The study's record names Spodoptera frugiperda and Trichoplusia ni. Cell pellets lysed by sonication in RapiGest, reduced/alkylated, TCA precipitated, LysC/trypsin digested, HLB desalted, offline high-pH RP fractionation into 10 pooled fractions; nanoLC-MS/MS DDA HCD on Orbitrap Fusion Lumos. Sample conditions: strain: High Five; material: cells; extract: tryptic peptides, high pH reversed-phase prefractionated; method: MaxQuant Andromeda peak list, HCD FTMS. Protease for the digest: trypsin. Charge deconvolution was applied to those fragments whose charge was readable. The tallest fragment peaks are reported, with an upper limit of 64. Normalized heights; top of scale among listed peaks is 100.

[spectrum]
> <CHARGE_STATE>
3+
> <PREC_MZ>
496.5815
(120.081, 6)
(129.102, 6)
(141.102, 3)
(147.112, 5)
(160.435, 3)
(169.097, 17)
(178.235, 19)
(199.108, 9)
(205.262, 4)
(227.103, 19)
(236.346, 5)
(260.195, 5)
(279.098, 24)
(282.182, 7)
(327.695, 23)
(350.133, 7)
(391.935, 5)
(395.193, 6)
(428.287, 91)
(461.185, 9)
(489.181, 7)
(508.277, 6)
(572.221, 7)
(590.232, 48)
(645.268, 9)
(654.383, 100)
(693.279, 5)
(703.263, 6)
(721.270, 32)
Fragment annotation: 654.383 = y6, 428.287 = y4, 590.232 = b5, 721.270 = b6, 327.695 = y6++, 227.103 = int(PE), 169.097 = int(PA), 199.108 = b2, 461.185 = b4, 282.182 = int(PAI), 572.221 = b5-H2O, 489.181 = int(PMME), 129.102 = y1-H2O, 703.263 = b6-H2O, 395.193 = int(PEPA), 508.277 = int(PEPAI), 147.112 = y1, 693.279 = a6, 260.195 = y2, 141.102 = int(PA-CO)
Matches:
- TPMMEMLPEPAIK | secure, 99%
Precursor error: -0.5 ppm; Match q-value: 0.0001; Order not shown by the fragments: T1-P2, P8-E9, P10-A11